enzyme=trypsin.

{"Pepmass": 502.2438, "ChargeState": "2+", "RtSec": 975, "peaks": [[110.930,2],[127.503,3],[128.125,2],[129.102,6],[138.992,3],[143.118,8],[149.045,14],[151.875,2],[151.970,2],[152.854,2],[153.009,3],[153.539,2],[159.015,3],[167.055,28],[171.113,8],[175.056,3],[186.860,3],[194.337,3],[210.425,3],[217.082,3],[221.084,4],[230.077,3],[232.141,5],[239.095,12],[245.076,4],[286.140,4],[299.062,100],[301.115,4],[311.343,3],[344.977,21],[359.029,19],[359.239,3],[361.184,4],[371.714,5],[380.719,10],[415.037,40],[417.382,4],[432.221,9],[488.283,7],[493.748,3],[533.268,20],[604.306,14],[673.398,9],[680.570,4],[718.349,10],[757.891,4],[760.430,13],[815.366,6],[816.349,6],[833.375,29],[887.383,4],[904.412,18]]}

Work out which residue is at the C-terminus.
R (arginine).

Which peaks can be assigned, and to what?
- y2 +GR, 232.141
- y3 +E, 361.184
- y4 +A, 432.221
- y5 +T, 533.268
- y6 +A, 604.306
- y7 +N, 718.349
- y8 +D, 833.375
- y9 +A, 904.412
- b2 +VA, 171.113
- b3 +D, 286.140
- y8-H2O, 815.366
- y8-NH3, 816.349
- y9-NH3, 887.383
- a2, 143.118
- int. ADN, 301.115

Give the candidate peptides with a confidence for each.
VADNATAEGR
Reliability: very strong

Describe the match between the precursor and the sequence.
Against the calculated m/z of 502.2438, the error is 0.0 ppm.

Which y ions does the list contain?
y2, y3, y4, y5, y6, y7, y8 and y9.